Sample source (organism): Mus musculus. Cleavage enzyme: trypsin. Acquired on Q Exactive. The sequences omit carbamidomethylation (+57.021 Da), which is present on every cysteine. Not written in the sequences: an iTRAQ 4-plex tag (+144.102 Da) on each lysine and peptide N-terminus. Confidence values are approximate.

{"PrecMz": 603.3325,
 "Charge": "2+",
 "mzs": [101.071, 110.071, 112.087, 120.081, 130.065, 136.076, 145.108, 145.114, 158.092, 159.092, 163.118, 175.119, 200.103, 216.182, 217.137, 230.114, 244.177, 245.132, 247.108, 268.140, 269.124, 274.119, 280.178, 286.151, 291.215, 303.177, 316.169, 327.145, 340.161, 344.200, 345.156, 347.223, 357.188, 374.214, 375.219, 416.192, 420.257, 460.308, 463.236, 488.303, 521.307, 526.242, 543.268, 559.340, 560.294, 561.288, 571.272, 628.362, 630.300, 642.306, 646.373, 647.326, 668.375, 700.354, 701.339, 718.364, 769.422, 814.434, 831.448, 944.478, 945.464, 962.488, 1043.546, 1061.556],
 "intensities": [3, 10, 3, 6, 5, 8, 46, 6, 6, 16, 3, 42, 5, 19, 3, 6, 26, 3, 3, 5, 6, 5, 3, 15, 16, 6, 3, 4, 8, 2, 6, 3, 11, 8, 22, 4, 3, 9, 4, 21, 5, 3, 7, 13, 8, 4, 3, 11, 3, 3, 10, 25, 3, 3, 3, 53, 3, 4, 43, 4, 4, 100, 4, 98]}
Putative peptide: VMLASWAQR
Probability: 99%
Mods: only the fixed ones
Formula: C51[13C]3H88N15[15N]O13S
Monoisotopic mass: 1204.6508 Da
Precursor error: -0.3 ppm
Intensity explained: 72%
Bond coverage: 8 of 8
Protein: Ribosyldihydronicotinamide dehydrogenase [quinone] (Nqo2, Q9JI75)
Position in protein: 203-211
Order taken from the database: none
Peak labels: 101.071 [Imm-Q] | 112.087 [Imm-R-17] | 145.108 [intact tag] | 158.092 [y1-17] | 159.092 [Imm-W] | 175.119 [y1] | 200.103 [int AQ] | 216.182 [a1] | 217.137 [int ML-28] | 244.177 [b1] | 245.132 [int ML] | 274.119 [int SW] | 286.151 [y2-17] | 303.177 [y2] | 316.169 [int MLA] | 327.145 [int ASW-18] | 345.156 [int ASW] | 347.223 [a2] | 357.188 [y3-17] | 374.214 [y3] | 375.219 [b2] | 416.192 [int ASWA] | 460.308 [a3] | 488.303 [b3] | 543.268 [y4-17] | 559.340 [b4] | 560.294 [y4] | 628.362 [b5-18] | 630.300 [y5-17] | 646.373 [b5] | 647.326 [y5] | 700.354 [y6-18] | 701.339 [y6-17] | 718.364 [y6] | 814.434 [b6-18] | 831.448 [y7] | 944.478 [y8-18] | 945.464 [y8-17] | 962.488 [y8]